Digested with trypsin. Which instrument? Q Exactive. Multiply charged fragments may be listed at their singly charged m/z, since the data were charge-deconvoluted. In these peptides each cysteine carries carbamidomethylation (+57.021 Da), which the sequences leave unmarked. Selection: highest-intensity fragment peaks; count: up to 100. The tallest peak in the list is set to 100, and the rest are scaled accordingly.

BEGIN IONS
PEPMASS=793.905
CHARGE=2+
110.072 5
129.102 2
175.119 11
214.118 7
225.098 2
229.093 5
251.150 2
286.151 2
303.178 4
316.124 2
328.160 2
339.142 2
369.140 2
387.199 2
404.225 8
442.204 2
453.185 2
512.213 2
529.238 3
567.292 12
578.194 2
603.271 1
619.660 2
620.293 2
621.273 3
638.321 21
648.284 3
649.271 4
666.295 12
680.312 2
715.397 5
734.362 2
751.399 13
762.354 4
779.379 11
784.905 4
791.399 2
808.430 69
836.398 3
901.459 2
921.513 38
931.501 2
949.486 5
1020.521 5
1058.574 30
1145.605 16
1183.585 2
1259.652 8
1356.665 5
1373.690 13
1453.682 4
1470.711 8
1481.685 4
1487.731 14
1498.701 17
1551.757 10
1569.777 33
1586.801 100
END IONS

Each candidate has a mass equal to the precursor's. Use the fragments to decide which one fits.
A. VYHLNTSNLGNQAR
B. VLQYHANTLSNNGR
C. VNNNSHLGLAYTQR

C - VNNNSHLGLAYTQR.

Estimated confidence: 99%
Peak labels: 175.119 y1 | 303.178 y2 | 404.225 y3 | 567.292 y4 | 638.321 y5 | 808.430 y7 | 921.513 y8 | 1058.574 y9 | 1145.605 y10 | 1259.652 y11 | 1373.690 y12 | 1487.731 y13 | 214.118 b2 | 328.160 b3 | 442.204 b4 | 529.238 b5 | 666.295 b6 | 779.379 b7 | 836.398 b8 | 949.486 b9 | 1020.521 b10 | 1183.585 b11 | 286.151 y2-NH3 | 387.199 y3-NH3 | 791.399 y7-NH3 | 1356.665 y12-NH3 | 1470.711 y13-NH3 | 512.213 b5-NH3 | 648.284 b6-H2O | 649.271 b6-NH3 | 762.354 b7-NH3 | 784.905 precursor-H2O²⁺ | 1586.801 precursor | 225.098 int SH | 229.093 int NN | 251.150 int HL | 316.124 int NNS | 339.142 int NSH | 453.185 int NNSH | 110.072 imm. H